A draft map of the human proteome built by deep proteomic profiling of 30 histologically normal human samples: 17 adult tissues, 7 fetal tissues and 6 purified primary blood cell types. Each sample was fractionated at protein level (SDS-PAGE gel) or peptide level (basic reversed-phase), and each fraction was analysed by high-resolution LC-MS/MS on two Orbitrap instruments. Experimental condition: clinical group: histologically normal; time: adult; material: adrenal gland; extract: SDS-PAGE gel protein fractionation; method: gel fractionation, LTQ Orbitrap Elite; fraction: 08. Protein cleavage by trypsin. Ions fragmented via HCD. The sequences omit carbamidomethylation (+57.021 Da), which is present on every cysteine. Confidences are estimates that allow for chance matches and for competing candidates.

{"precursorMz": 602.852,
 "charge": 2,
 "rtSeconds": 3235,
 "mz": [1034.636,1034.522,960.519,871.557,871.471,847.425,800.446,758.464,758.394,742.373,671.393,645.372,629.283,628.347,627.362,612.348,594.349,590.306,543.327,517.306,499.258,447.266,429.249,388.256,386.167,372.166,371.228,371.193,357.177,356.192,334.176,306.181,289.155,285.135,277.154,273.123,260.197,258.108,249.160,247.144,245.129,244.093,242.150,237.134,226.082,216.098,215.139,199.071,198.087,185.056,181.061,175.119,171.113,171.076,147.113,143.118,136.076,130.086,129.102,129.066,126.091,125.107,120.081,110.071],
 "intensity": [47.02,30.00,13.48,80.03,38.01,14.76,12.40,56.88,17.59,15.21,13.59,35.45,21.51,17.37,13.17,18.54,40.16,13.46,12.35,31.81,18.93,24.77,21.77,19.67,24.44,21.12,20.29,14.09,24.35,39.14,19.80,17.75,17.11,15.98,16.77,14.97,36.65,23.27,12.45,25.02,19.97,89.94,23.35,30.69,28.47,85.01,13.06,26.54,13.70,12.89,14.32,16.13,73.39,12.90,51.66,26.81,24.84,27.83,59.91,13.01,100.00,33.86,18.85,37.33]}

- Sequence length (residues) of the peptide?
  Residue count: 9.

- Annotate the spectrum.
  147.113 = y1 +K, 260.197 = y2 +L, 388.256 = y3 +Q, 171.113 = b1 +[+42.0106]-K, 334.176 = b2 +Y, 129.102 = y1-H2O, 130.086 = y1-NH3, 371.228 = y3-NH3, 429.249 = b3-H2O, 143.118 = a1, 306.181 = a2, 371.193 = int. LQE, 386.167 = int. QEQ, 136.076 = imm(Y)

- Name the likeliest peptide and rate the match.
  1. [+42.0106]-KYLLQEQLK, probability 98%

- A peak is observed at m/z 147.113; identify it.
  Identity of m/z 147.113: y1 - the last residue (K), charge 1+.

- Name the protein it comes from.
  Lon protease homolog, mitochondrial (LONP1, P36776), residues 393 to 401.